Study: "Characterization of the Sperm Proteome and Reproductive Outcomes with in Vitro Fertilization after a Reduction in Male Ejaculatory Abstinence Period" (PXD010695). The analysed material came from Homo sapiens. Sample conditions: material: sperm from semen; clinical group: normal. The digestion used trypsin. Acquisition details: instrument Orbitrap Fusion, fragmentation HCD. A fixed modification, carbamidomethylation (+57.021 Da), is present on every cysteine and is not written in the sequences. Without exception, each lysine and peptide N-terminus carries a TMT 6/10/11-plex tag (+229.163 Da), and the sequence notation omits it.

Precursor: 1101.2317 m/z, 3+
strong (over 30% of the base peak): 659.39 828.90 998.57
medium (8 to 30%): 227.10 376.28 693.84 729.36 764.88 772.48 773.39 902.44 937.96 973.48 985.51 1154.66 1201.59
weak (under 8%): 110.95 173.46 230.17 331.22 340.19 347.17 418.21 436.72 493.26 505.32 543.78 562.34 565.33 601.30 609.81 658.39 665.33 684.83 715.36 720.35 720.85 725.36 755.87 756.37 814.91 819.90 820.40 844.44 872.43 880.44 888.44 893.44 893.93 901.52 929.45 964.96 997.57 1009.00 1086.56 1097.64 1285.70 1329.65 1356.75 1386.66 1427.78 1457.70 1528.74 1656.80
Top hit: TPHCFLTDQGAAQFAAAMGVPEIPGEK
Confidence in the match: very high
PTMs: only the fixed ones | Elemental formula: C141[13C]8H231N35[15N]2O43S2 | Theoretical neutral mass: 3300.6677 Da | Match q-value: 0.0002 | Measured neutral mass: 3300.673 Da
Interpreted peaks: internal PE = 227.10, cleaved tag = 230.17, b1 = 331.22, internal PEI = 340.19, internal AQF = 347.17, y1 = 376.28, internal AAQF = 418.21, b5 2+ = 436.72, b6 2+ = 493.26, y2 = 505.32, b7 2+ = 543.78, y3 = 562.34, b3 = 565.33, b8 2+ = 601.30, y4 = 659.39, b9 2+ = 665.33, b10-H2O 2+ = 684.83, b10 2+ = 693.84, b11-H2O 2+ = 720.35, b11-NH3 2+ = 720.85, b4 = 725.36, b11 2+ = 729.36, b12-H2O 2+ = 755.87, b12-NH3 2+ = 756.37, b12 2+ = 764.88, y5 = 772.48, b13-H2O 2+ = 819.90, b13-NH3 2+ = 820.40, b13 2+ = 828.90, a5 = 844.44, b5 = 872.43, b14-H2O 2+ = 893.44, b14-NH3 2+ = 893.93, y6 = 901.52, b14 2+ = 902.44, b15-NH3 2+ = 929.45, b15 2+ = 937.96, b16-NH3 2+ = 964.96, b16 2+ = 973.48, b6 = 985.51, y7 = 998.57, b17 2+ = 1009.00, b7 = 1086.56, y8 = 1097.64, y9 = 1154.66, b8 = 1201.59, y10 = 1285.70, b9 = 1329.65, y11 = 1356.75, b10 = 1386.66, y12 = 1427.78, b11 = 1457.70, b12 = 1528.74, b13 = 1656.80